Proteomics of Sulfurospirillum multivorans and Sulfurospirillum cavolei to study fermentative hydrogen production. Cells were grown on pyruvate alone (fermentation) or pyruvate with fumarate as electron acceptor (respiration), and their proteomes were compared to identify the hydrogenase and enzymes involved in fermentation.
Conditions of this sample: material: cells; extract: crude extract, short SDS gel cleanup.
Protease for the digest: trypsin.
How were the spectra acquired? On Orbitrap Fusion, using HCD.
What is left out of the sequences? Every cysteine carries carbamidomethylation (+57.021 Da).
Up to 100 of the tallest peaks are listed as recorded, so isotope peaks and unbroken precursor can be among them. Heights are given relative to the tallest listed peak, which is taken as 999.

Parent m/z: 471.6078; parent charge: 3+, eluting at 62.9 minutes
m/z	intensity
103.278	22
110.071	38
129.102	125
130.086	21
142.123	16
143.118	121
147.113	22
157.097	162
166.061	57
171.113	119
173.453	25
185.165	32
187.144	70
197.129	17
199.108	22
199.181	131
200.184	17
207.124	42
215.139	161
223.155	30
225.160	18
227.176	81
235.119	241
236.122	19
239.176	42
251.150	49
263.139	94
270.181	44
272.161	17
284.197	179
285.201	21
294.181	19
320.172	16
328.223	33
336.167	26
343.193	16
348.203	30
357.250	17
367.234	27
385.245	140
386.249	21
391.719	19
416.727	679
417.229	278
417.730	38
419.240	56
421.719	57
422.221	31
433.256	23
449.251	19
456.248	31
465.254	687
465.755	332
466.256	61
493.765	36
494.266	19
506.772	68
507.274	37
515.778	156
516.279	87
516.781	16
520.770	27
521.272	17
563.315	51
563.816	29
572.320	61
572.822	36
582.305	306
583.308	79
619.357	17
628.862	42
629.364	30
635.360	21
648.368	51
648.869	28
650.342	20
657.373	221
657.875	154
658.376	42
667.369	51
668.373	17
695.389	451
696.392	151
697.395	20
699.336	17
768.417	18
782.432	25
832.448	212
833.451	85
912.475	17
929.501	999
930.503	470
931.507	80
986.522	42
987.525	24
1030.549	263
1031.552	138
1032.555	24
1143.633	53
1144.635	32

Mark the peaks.
110.07,immonium H
129.10,a2
143.12,int. GL-28
157.10,b2
171.11,int. GL
187.14,int. IT-28
197.13,int. IT-18
199.11,int. TP
199.18,int. LI-28
200.18,int. LI-28+i
207.12,int. PH-28
215.14,int. IT
223.16,int. HL-28
227.18,int. LI
235.12,int. PH
236.12,int. PH+i
251.15,int. HL
263.14,y2
270.18,b3
284.20,int. GLI
285.20,int. GLI+i
320.17,int. YR
328.22,int. LIT
336.17,int. TPH
348.20,int. PHL
385.25,int. GLIT
386.25,int. GLIT+i
416.73,y6(2+)
417.23,int. YRP
419.24,y3
433.26,int. LYR
449.25,int. ITPH
465.25,y7(2+)
465.76,y7(2+)+i
466.26,y7(2+)+2i
506.77,y8-18(2+)
507.27,y8-18(2+)+i
515.78,y8(2+)
516.28,y8(2+)+i
516.78,y8(2+)+2i
563.32,y9-18(2+)
563.82,y9-18(2+)+i
572.32,y9(2+)
572.82,y9(2+)+i
582.31,y4
583.31,y4+i
628.86,y10(2+)
629.36,y10(2+)+i
648.37,y11-18(2+)
648.87,y11-18(2+)+i
657.37,y11(2+)
657.88,y11(2+)+i
658.38,y11(2+)+2i
667.37,int. PHLYR
668.37,int. PHLYR+i
695.39,y5
696.39,y5+i
697.40,y5+2i
832.45,y6
833.45,y6+i
912.48,y7-17
929.50,y7
930.50,y7+i
931.51,y7+2i
1030.55,y8
1031.55,y8+i
1032.56,y8+2i
1143.63,y9
1144.64,y9+i

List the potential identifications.
VGLITPHLYRPF
ID confidence: 0.99
Close rivals: none found

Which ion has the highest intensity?
The peak at m/z 929.501 comes from y7, that is, the last 7 residues (PHLYRPF), charge 1+.

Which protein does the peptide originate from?
Pyruvate:ferredoxin (Flavodoxin) oxidoreductase (nifJ, A0A2D3W8V3, Sulfurospirillum cavolei), residues 297 to 308 (not unique: other genes encoding it, 1).